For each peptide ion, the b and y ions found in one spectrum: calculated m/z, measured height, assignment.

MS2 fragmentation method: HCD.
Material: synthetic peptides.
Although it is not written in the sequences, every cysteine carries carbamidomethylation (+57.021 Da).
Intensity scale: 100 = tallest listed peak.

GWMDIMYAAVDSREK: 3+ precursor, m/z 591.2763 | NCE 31
1169.562  15% (y10)
1038.521  35% (y9)
875.458  53% (y8)
804.421  38% (y7)
764.860  86% (y13++)
733.384  24% (y6)
699.340  48% (y12++)
641.827  21% (y11++)
634.315  26% (y5)
585.285  27% (y10++)
519.764  19% (y9++)
519.289  23% (y4)
490.175  3% (b4)
438.233  6% (y8++)
402.714  3% (y7++)
375.149  3% (b3)
367.196  2% (y6++)
276.155  1% (y2)
244.108  100% (b2)
147.113  7% (y1)

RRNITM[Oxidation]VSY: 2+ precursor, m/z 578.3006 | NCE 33
487.764  33% (b8++)
444.248  13% (b7++)
427.252  8% (b3)
394.713  33% (b6++)
321.196  17% (b5++)
313.210  12% (b2)
270.672  5% (b4++)
269.113  100% (y2)
182.081  63% (y1)

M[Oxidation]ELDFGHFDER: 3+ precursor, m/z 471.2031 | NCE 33
1022.433  5% (y8)
907.406  7% (y7)
760.337  21% (y6)
709.286  2% (b6)
703.316  11% (y5)
632.783  2% (y10++)
568.262  16% (y9++)
566.257  54% (y4)
511.720  34% (y8++)
505.196  2% (b4)
497.210  1% (b8++)
454.206  38% (y7++)
419.188  20% (y3)
390.169  2% (b3)
380.672  32% (y6++)
352.162  38% (y5++)
304.162  100% (y2)
283.632  1% (y4++)
277.085  7% (b2)
175.119  20% (y1)

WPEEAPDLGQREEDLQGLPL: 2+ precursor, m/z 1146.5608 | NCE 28
1950.883  1% (b17)
1893.861  1% (b16)
1879.940  1% (y17)
1765.803  1% (b15)
1750.897  3% (y16)
1679.860  9% (y15)
1652.719  3% (b14)
1537.692  1% (b13)
1467.780  4% (y13)
1354.696  4% (y12)
1279.607  1% (b11)
1169.616  1% (y10)
1123.505  1% (b10)
1081.013  1% (b19++)
1053.521  1% (y19++)
1032.487  11% (b18++)
995.447  1% (b9)
975.945  9% (b17++)
947.434  4% (b16++)
938.425  3% (b8)
883.405  10% (b15++)
826.863  6% (b14++)
825.341  4% (b7)
769.350  1% (b13++)
704.828  1% (b12++)
613.262  13% (b5)
542.225  9% (b4)
413.182  8% (b3)
342.239  4% (y3)
284.139  6% (b2)
229.155  100% (y2)
132.102  1% (y1)